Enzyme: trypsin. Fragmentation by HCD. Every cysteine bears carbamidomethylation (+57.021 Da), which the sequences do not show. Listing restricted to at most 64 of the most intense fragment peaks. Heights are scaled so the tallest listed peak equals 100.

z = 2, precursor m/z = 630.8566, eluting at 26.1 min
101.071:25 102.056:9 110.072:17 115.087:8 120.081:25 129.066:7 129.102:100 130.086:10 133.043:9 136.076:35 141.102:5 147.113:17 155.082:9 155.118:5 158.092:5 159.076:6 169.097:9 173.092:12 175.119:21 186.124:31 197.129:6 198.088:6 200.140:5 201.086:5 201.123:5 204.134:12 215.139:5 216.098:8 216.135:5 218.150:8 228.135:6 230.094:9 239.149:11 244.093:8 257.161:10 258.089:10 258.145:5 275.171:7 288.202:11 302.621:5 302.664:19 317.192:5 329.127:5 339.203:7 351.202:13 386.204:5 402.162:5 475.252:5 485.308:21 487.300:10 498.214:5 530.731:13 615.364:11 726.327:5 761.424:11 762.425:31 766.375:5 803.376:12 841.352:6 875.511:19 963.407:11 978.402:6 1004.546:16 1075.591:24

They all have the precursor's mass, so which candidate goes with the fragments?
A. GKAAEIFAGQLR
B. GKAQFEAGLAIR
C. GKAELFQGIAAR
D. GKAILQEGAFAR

Best fit: C

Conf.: confident
Fragment matches:
101.071,Q immonium
102.056,E immonium
120.081,F immonium
158.092,y1-NH3
169.097,b2-NH3
175.119,y1
186.124,b2
239.149,b3-H2O
257.161,b3
317.192,y3
386.204,b4
487.300,y5
762.425,y7
875.511,y8
1004.546,y9
1075.591,y10